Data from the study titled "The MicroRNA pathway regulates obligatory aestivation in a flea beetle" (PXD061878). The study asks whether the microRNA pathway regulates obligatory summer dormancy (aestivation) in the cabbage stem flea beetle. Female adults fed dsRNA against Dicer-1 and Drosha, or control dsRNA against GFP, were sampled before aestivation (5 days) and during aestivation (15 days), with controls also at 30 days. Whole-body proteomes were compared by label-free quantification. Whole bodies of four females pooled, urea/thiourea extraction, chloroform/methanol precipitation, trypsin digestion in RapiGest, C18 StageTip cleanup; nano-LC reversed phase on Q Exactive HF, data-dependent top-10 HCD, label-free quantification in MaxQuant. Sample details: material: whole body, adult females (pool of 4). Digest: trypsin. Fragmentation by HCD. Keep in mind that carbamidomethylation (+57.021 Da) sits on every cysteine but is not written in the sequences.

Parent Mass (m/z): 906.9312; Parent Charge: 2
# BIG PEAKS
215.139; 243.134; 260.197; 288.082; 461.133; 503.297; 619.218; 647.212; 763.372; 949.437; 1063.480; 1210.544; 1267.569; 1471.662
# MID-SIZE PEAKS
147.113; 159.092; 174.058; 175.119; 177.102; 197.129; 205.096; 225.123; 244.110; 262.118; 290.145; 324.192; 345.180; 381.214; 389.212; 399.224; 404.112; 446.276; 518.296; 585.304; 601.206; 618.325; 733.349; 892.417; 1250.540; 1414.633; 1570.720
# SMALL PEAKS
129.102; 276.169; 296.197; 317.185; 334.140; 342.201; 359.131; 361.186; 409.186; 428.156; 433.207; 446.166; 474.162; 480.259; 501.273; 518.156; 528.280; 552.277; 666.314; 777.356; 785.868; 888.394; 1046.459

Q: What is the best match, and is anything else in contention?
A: EIVGFGFNGEPNYVDR
Match confidence: secure, 99%

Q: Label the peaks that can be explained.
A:
m/z 175.119: y1
m/z 290.145: y2
m/z 389.212: y3
m/z 552.277: y4
m/z 666.314: y5
m/z 763.372: y6
m/z 892.417: y7
m/z 949.437: y8
m/z 1063.480: y9
m/z 1210.544: y10
m/z 1267.569: y11
m/z 1414.633: y12
m/z 1471.662: y13
m/z 1570.720: y14
m/z 785.868: y14^2
m/z 243.134: b2
m/z 342.201: b3
m/z 399.224: b4
m/z 1046.459: y9-NH3
m/z 1250.540: y11-NH3
m/z 777.356: y14-NH3^2
m/z 225.123: b2-H2O
m/z 324.192: b3-H2O
m/z 381.214: b4-H2O
m/z 528.280: b5-H2O
m/z 585.304: b6-H2O
m/z 215.139: a2
m/z 177.102: int GF-CO
m/z 205.096: int GF
m/z 262.118: int FN
m/z 361.186: int VGFG
m/z 409.186: int GFGF